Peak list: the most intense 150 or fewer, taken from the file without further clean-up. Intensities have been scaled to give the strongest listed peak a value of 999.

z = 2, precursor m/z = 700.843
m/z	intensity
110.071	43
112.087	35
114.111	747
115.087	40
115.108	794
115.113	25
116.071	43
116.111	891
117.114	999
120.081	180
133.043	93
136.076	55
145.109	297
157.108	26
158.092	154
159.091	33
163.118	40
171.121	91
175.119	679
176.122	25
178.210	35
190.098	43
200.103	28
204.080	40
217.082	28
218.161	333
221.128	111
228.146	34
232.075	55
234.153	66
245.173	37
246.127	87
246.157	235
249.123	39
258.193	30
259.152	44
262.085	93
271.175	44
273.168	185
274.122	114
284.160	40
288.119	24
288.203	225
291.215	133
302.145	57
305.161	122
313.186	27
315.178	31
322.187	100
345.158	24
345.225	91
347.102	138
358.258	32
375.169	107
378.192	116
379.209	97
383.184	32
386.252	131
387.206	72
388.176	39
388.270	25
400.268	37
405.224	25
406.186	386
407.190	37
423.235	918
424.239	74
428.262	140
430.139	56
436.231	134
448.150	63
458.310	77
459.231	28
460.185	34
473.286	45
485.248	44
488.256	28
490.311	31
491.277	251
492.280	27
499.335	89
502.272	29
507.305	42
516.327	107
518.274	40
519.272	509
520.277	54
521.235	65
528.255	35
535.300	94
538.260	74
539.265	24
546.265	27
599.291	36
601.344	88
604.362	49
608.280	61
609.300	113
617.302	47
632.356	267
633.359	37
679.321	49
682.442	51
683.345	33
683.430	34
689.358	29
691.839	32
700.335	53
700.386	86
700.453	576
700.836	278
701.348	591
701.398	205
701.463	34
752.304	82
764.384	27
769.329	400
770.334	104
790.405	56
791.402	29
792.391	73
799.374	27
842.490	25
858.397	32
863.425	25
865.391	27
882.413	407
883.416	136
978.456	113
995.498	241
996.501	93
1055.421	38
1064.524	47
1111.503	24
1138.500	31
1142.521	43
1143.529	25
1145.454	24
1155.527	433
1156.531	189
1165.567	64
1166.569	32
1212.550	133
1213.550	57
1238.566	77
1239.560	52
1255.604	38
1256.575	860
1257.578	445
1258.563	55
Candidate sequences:
1. [iTRAQ4plex]-TC[Carbamidomethyl]LIC[Carbamidomethyl]ADTFR (confidence 99%)
Modifications: an iTRAQ 4-plex tag on the N-terminus, carbamidomethylation on C2 and carbamidomethylation on C5
Elemental formula: C56[13C]3H97N16[15N]O18S2
Monoisotopic mass: 1399.6710 Da
Bond coverage: 9 of 9
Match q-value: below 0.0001
Neutral mass: 1399.671 Da
Order taken from the database: none
Peak identities: 117.11: reporter, 423.24: y3, 116.11: reporter, 115.11: reporter, 114.11: reporter, 175.12: y1, 519.27: b3, 1155.53: y9, 882.41: y7, 769.33: y6, 406.19: b2, 218.16: a1, 145.11: cleaved tag, 632.36: b4, 491.28: a3, 995.50: y8, 246.16: b1, 1156.53: y9 isotope, 120.08: immonium F, 158.09: y1-NH3, 347.10: C[Carbamidomethyl]AD internal, 883.42: y7 isotope, 305.16: y2-NH3, 378.19: a2, 274.12: C[Carbamidomethyl]L internal, 978.46: b7, 609.30: y5, 221.13: TF-CO internal, 770.33: y6 isotope, 322.19: y2, 133.04: immonium C(cam), 996.50: y8 isotope, 246.13: C[Carbamidomethyl]L-CO internal, 752.30: y6-NH3, 538.26: y4, 424.24: y3 isotope, 792.39: b5, 387.21: C[Carbamidomethyl]LI internal, 521.24: y4-NH3, 448.15: C[Carbamidomethyl]ADT internal, 232.08: C[Carbamidomethyl]A internal, 520.28: b3 isotope, 604.36: a4, 204.08: C[Carbamidomethyl]A-CO internal, 249.12: TF internal, 388.18: b2-H2O, 407.19: b2 isotope, 633.36: b4 isotope, 112.09: immonium R-NH3, 460.19: IC[Carbamidomethyl]AD internal, 691.84: p-H2O 2+, 1138.50: y9-NH3, 217.08: DT internal, 492.28: a3 isotope, 865.39: y7-NH3, 157.11: y1-H2O, 405.22: y3-H2O, 115.11: reporter, 176.12: y1 isotope, 863.43: b6, 288.12: ADT internal, 539.27: y4 isotope, 345.16: IC[Carbamidomethyl]A internal

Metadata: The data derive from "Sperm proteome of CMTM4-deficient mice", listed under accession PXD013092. The sample was prepared from Mus musculus. Recorded for this sample: material: sperm; itraq mix: Cmtm4 knockout and wild type. Peptides were produced with trypsin as the protease. The mass spectrometer was Q Exactive.